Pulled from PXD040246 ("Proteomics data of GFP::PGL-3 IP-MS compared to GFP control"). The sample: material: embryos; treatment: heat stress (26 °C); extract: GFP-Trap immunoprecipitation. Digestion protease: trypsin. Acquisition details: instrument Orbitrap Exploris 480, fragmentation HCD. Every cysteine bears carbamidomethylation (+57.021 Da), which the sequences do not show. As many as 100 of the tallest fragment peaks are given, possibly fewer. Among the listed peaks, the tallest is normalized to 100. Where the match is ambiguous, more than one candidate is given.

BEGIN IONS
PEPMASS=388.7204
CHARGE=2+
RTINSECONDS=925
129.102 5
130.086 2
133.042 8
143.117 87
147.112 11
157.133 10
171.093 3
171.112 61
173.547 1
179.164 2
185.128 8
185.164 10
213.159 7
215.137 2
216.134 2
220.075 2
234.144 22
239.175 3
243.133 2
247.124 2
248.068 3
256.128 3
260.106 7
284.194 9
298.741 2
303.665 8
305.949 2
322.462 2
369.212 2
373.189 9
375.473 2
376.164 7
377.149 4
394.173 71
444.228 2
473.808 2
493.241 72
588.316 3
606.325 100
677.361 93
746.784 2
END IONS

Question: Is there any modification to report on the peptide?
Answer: Nope.

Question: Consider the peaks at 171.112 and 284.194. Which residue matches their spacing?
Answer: Observed difference: 113.082. Matching residue: leucine or isoleucine (L/I). Residue mass: 113.084.

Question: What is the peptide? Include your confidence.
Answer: VAIVCSK
Est. probability: 0.99

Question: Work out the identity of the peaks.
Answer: 129.10 -> y1-H2O, 130.09 -> y1-NH3, 133.04 -> imm. C(cam), 143.12 -> a2, 147.11 -> y1, 157.13 -> internal AI-CO, 171.11 -> b2, 185.13 -> internal AI, 185.16 -> internal IV-CO, 213.16 -> internal IV, 216.13 -> y2-H2O, 220.08 -> internal CS-CO, 234.14 -> y2, 247.12 -> y4^2, 248.07 -> internal CS, 260.11 -> internal VC, 284.19 -> b3, 303.67 -> y5^2, 373.19 -> internal IVC, 376.16 -> y3-H2O, 377.15 -> y3-NH3, 394.17 -> y3, 444.23 -> internal AIVC, 493.24 -> y4, 588.32 -> y5-H2O, 606.33 -> y5, 677.36 -> y6

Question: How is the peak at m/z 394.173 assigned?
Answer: The peak at m/z 394.173 is assigned to y3, which represents the last 3 residues (CSK), charge 1+.

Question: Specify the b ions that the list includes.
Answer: b2 and b3.

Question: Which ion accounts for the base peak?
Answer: The signal at m/z 606.325 is annotated y5: the last 5 residues (IVCSK), charge 1+.

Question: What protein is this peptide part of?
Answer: Vitellogenin-1 (vit-1, P55155), residues 633 to 639; number of other genes with the same peptide: 1.